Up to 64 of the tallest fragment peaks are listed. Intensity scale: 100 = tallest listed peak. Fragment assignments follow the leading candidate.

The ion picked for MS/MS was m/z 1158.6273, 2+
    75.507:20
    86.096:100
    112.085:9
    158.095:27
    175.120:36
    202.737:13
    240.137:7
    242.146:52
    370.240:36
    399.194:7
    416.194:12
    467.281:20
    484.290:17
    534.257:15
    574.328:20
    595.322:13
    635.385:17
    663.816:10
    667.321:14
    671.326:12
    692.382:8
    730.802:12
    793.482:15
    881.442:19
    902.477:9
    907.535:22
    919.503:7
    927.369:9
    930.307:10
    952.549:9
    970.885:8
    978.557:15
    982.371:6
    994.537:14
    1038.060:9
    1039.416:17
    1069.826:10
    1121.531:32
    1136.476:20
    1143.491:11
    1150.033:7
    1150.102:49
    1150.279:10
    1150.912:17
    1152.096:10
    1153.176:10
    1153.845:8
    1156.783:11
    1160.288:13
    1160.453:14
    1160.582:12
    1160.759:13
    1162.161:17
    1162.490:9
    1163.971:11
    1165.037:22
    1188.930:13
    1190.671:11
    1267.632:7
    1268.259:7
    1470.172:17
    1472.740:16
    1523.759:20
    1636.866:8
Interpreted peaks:
175.120  y1
574.328  y5
881.442  y8
994.537  y9
1267.632  y12
1523.759  y14
1636.866  y15
1038.060  y19++
242.146  b2
370.240  b3
484.290  b4
793.482  b7
158.095  y1-NH3
1150.102  precursor-NH3++
86.096  L/I immonium
112.085  R-NH3 immonium
Call: IQKNPVLQQVACLGYSSVVNR
Chance of being right: 99%
Precursor mass error: -0.8 ppm

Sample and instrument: The protease here was trypsin. The fragments were produced by CID.